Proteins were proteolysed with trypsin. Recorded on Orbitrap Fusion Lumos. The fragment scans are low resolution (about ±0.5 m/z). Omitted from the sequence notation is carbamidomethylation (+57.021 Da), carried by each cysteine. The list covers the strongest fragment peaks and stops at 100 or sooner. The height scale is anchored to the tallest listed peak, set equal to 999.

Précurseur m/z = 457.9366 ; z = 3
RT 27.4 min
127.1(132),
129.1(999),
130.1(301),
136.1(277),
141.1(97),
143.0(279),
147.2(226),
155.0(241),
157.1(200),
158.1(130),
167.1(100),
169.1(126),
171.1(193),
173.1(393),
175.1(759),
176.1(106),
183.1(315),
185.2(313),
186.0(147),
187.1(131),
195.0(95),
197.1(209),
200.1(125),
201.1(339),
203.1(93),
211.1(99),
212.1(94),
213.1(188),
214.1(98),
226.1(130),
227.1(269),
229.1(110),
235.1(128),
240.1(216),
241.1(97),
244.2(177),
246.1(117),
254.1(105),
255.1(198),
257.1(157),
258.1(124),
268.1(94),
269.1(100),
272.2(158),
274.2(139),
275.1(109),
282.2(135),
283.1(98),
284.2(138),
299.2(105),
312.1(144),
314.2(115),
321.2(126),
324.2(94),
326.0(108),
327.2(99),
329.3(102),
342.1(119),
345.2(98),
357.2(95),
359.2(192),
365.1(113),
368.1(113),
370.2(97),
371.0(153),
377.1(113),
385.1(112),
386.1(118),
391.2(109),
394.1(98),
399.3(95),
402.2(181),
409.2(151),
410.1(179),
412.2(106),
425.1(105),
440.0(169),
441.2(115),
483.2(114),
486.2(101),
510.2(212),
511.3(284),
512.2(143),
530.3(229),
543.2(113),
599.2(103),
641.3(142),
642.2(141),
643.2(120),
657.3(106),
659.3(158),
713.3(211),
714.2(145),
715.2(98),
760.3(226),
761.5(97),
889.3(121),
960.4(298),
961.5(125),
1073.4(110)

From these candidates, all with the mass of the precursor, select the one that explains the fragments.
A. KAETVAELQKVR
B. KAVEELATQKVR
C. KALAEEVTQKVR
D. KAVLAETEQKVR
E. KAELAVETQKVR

Answer: D
Match counts for b and y ions: 11 for A, 12 for B, 13 for C, 18 for D and 12 for E.

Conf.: near certain, 99%
Ion assignments:
* 175.1 = y1
* 274.2 = y2
* 402.2 = y3
* 530.3 = y4
* 659.3 = y5
* 760.3 = y6
* 960.4 = y8
* 200.1 = b2
* 299.2 = b3
* 412.2 = b4
* 483.2 = b5
* 713.3 = b7
* 357.2 = b7^2
* 257.1 = y2-17
* 385.1 = y3-17
* 641.3 = y5-18
* 183.1 = b2-17
* 761.5 = y6 M+1
* 961.5 = y8 M+1